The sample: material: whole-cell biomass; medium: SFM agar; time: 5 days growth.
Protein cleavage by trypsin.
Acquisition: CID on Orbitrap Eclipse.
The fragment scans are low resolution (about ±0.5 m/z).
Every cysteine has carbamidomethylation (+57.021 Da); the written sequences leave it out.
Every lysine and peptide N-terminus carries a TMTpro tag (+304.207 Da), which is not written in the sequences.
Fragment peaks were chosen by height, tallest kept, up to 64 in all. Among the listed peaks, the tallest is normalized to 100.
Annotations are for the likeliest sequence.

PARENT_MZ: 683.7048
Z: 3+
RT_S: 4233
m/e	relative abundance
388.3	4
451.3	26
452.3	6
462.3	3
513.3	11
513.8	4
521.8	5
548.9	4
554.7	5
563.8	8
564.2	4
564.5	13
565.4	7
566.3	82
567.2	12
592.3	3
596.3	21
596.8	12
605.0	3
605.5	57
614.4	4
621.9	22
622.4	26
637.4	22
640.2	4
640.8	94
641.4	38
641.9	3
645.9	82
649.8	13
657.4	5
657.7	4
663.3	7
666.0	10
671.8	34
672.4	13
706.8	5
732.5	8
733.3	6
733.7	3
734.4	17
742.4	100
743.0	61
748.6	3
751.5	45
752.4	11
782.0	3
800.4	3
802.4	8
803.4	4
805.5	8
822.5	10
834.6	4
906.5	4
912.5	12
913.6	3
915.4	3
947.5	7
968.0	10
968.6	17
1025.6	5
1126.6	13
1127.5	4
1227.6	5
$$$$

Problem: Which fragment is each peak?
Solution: 451.3 is y1 | 452.3 is y1 isotope | 462.3 is y6^2 | 563.8 is b7^2 | 566.3 is y2 | 567.2 is y2 isotope | 605.5 is b8-H2O^2 | 614.4 is b8^2 | 637.4 is y3 | 640.8 is b9-H2O^2 | 649.8 is b9^2 | 734.4 is y4-NH3 | 742.4 is b11^2 | 751.5 is y4 | 752.4 is y4 isotope | 805.5 is y5-NH3 | 822.5 is y5 | 906.5 is y6-NH3 | 912.5 is b5 | 913.6 is b5 isotope | 1025.6 is b6 | 1126.6 is b7 | 1127.5 is b7 isotope | 1227.6 is b8

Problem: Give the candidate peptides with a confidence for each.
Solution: SYEIDLTTANADK 99%

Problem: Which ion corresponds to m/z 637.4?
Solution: The identity of the m/z 637.4 peak is y3: the last 3 residues (ADK), charge 1+.

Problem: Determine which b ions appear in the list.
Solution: b5, b6, b7, b8, b9 and b11.